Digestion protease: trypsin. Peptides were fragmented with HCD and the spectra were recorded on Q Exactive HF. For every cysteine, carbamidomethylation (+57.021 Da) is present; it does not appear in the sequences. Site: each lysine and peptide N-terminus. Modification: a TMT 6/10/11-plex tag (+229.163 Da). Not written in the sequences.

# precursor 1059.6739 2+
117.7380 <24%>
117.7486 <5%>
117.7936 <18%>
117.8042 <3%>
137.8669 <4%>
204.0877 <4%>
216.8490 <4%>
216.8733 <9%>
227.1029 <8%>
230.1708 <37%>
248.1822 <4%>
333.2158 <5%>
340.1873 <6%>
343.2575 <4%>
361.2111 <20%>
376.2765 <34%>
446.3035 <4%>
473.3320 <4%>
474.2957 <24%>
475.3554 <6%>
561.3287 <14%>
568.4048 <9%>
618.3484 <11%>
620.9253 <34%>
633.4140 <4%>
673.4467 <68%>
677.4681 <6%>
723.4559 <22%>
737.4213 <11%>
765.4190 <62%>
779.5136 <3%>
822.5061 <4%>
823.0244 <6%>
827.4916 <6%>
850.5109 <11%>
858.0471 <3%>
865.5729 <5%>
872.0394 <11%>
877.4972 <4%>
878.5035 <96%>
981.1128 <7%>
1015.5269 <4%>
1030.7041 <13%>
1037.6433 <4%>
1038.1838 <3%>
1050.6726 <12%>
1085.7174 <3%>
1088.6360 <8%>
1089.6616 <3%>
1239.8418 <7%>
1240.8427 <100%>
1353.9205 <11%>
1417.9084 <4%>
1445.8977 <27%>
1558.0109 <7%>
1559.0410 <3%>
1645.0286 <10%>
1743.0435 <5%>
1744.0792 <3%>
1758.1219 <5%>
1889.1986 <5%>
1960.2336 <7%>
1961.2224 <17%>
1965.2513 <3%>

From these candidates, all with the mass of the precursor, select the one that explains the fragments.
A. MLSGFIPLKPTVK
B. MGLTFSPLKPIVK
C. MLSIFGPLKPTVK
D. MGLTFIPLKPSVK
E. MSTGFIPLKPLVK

A - MLSGFIPLKPTVK. Matched b and y ions: 23 for A, 6 for B, 20 for C, 6 for D and 6 for E.

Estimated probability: 0.99
Fragment assignments:
y7	1240.84
b6	878.50
y4	673.45
b5	765.42
tag ion	230.17
y1	376.28
y7 2+	620.93
b9	1445.90
b2	474.30
b9 2+	723.46
b1	361.21
b3	561.33
y5	1030.70
prec-H2O 2+	1050.67
b4	618.35
y8	1353.92
a6	850.51
b12 2+	872.04
a5	737.42
y11	1645.03
int. PLK	568.40
b8	1088.64
y10	1558.01
y11 2+	823.02
y8 2+	677.47
int. PLKPTV	865.57
y12	1758.12
a1	333.22
b11 2+	822.51
a9	1417.91
a2	446.30
y10 2+	779.51